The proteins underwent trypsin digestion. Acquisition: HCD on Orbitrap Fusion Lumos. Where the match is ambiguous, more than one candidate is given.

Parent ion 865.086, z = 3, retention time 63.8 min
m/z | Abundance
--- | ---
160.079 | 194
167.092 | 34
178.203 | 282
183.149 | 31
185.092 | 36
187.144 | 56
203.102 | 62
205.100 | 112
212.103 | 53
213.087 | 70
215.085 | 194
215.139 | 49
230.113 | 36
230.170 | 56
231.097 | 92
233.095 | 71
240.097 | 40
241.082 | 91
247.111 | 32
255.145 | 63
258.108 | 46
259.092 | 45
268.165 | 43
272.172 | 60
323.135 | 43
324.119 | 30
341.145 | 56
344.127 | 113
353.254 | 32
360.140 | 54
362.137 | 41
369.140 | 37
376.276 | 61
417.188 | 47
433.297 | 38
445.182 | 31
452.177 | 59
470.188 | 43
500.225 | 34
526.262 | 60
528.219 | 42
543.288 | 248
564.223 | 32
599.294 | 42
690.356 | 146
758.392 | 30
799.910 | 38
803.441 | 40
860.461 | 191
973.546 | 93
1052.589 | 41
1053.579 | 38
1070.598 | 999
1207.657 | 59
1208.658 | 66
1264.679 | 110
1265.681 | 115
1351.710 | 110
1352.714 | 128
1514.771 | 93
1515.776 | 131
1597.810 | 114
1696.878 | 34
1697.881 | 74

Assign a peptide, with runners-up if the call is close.
MTEEQTLVM(ox)YSGHPLGLFPSSPR - 99%

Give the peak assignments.
272.172 = y2; 543.288 = y5; 690.356 = y6; 803.441 = y7; 860.461 = y8; 973.546 = y9; 1070.598 = y10; 1207.657 = y11; 1264.679 = y12; 1351.710 = y13; 1514.771 = y14; 233.095 = b2; 362.137 = b3; 255.145 = y2-NH3; 526.262 = y5-NH3; 1052.589 = y10-H2O; 1053.579 = y10-NH3; 1597.810 = y15-CH4SO; 1696.878 = y16-CH4SO; 215.085 = b2-H2O; 344.127 = b3-H2O; 205.100 = a2; 185.092 = PS internal; 187.144 = TL-CO internal; 203.102 = TE-CO internal; 212.103 = QT-H2O internal; 213.087 = TE-H2O internal; 215.139 = TL internal; 230.113 = QT internal; 231.097 = TE internal; 240.097 = EQ-H2O internal; 241.082 = EE-H2O internal; 247.111 = VM(ox) internal; 258.108 = EQ internal; 259.092 = EE internal; 268.165 = PLG internal; 360.140 = TEE internal; 445.182 = YSGH internal; 1208.658 = y11 isotope; 1265.681 = y12 isotope; 1352.714 = y13 isotope; 1515.776 = y14 isotope

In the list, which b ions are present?
b2 and b3.

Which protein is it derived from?
Urocanate hydratase (Uroc1, Q8VC12), residues 148 to 170.

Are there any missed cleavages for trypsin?
The peptide contains none.